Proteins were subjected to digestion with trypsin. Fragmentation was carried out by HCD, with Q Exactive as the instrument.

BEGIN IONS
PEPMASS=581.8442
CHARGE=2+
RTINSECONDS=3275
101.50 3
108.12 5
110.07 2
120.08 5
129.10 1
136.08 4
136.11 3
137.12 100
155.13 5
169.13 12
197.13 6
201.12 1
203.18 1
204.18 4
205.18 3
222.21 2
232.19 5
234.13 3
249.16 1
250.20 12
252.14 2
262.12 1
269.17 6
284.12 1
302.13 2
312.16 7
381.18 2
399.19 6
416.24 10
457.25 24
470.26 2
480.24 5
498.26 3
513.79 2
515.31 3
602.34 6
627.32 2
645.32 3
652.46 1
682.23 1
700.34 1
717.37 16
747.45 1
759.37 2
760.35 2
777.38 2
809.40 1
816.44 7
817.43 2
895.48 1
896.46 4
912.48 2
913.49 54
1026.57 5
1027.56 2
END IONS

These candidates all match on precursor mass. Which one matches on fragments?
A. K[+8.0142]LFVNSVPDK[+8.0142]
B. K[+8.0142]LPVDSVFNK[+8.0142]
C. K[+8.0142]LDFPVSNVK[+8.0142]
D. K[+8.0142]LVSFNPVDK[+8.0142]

B, sequence K[+8.0142]LPVDSVFNK[+8.0142].

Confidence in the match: 99%
Peak annotations: 120.08 (immonium F) | 137.12 (y1-H2O) | 155.13 (y1) | 169.13 (internal PV-CO) | 197.13 (internal PV) | 222.21 (a2) | 232.19 (b2-H2O) | 250.20 (b2) | 252.14 (y2-NH3) | 262.12 (internal FN) | 269.17 (y2) | 284.12 (internal VDS-H2O) | 302.13 (internal VDS) | 312.16 (internal PVD) | 399.19 (internal PVDS) | 416.24 (y3) | 457.25 (y8 2+) | 498.26 (internal PVDSV) | 513.79 (y9 2+) | 515.31 (y4) | 602.34 (y5) | 645.32 (internal PVDSVF) | 700.34 (y6-NH3) | 717.37 (y6) | 747.45 (b7) | 816.44 (y7) | 895.48 (y8-H2O) | 896.46 (y8-NH3) | 913.49 (y8) | 1026.57 (y9)